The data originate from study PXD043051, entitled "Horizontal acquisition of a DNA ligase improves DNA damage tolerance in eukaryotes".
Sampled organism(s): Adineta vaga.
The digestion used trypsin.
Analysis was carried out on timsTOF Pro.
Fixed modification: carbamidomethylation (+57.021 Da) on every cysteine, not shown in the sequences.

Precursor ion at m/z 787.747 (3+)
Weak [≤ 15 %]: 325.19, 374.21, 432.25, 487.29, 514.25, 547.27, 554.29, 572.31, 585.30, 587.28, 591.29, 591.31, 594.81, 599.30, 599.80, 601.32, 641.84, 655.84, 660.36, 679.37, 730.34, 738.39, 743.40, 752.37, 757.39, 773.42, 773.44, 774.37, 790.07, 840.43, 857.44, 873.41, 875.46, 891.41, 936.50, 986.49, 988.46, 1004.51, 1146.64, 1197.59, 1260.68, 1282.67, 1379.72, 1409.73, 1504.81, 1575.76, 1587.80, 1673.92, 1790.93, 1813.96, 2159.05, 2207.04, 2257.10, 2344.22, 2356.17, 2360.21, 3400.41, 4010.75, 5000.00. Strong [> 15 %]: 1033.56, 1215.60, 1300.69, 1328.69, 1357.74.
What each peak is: y9 (1033.56), b12 (1328.69), b11 (1215.60), y12 (1357.74), a12 (1300.69), y12++ (679.37), b9 (1004.51), y6 (660.36), y10 (1146.64), y8 (936.50), b8 (857.44), b9-H2O (986.49), y7 (773.44), y5 (547.27), y13 (1504.81), b11-H2O (1197.59), b12-H2O++ (655.84), b5 (572.31), y4 (432.25), y11 (1260.68), internal LPY (374.21), internal PNL (325.19), b5-H2O (554.29), internal PNLPY (585.30), internal LPYL (487.29), b11-H2O++ (599.30)
Interpretation: EKNSLGLDFPNLPYLIDGDLK (confidence 0.99)
PTMs: none | Calculated mass: 2360.2264 Da | Cleavages seen: 11 of 20 | Precursor neutral mass: 2360.219 Da | Order not fixed by the main ion series: E1-L5, G6-D8, G18-K21